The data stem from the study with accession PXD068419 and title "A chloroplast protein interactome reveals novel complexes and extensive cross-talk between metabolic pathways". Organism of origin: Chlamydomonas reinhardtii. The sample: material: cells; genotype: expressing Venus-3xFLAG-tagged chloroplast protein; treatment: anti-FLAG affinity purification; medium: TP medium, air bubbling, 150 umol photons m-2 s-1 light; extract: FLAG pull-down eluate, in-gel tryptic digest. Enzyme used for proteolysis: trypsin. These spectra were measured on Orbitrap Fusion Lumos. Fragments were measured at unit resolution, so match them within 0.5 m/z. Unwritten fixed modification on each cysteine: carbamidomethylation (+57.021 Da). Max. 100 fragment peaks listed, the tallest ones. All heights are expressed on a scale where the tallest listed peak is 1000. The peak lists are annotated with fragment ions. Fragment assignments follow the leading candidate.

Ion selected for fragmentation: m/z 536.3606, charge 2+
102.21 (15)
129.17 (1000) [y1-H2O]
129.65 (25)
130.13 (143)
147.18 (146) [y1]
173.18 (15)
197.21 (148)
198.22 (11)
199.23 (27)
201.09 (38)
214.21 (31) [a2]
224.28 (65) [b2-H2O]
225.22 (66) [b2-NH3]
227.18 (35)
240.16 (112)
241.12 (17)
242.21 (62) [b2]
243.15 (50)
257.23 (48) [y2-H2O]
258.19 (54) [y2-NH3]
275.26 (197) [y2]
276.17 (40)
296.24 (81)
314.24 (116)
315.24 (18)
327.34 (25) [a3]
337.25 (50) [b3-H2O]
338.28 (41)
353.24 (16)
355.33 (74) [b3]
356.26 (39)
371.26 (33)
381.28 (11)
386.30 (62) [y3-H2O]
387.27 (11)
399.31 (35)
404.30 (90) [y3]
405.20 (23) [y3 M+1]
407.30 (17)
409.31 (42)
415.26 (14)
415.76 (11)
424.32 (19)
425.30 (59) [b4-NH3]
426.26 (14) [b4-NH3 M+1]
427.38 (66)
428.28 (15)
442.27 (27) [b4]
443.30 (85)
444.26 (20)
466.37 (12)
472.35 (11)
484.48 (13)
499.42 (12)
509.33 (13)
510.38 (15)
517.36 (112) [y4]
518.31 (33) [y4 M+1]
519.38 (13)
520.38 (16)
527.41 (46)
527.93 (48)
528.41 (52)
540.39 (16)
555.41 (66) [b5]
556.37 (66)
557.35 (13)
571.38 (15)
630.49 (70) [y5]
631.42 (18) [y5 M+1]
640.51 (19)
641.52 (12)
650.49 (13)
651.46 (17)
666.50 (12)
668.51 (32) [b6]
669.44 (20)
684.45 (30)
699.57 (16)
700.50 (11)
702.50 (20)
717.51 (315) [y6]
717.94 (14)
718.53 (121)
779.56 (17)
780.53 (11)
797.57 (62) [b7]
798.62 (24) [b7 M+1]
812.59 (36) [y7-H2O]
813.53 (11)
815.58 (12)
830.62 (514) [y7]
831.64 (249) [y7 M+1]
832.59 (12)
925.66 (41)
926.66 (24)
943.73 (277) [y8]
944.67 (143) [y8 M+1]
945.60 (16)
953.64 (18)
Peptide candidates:
1. KLISILEKK: 0.99
Modifications: none
Calculated monoisotopic mass: 1070.7063 Da
Precursor mass error: +0.3 ppm
Share of listed intensity explained: 65%
Cleavages seen: 8 of 8
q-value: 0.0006
Source protein: Small ribosomal subunit protein uS3c (rps3, Q08365)
Position in protein: 363-371